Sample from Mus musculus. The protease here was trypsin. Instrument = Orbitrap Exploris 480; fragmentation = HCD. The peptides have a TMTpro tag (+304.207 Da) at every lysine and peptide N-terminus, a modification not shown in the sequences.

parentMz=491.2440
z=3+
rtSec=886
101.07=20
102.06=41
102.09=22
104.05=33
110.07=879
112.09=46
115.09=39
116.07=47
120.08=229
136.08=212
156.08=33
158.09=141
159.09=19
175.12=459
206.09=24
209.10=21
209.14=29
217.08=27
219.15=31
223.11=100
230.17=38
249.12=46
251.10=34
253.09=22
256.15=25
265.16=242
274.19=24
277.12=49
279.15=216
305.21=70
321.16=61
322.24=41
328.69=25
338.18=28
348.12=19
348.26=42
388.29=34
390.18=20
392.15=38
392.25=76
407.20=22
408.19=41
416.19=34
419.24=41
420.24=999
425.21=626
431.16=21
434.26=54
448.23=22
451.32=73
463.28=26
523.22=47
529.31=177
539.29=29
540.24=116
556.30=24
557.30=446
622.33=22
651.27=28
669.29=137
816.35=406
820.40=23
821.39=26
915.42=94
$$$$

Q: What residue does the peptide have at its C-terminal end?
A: R = arginine.

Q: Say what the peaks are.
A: y1+ (175.12); y2+ (338.18); y3+ (425.21); y4+ (540.24); y5+ (669.29); y6+ (816.35); y7+ (915.42); b1+ (420.24); b2+ (557.30); b2++ (279.15); b3++ (328.69); y1-NH3+ (158.09); y2-NH3+ (321.16); y3-H2O+ (407.20); y3-NH3+ (408.19); y4-NH3+ (523.22); y5-H2O+ (651.27); b2-H2O+ (539.29); a1+ (392.25); a2+ (529.31); internal SY-CO (223.11); internal FE-CO (249.12); internal SY (251.10); internal FE (277.12); internal FED (392.15); immonium E (102.06); immonium H (110.07); immonium R-NH3 (112.09); immonium F (120.08); immonium Y (136.08); intact tag (305.21)

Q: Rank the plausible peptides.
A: DHVFEDSYR, secure, 99%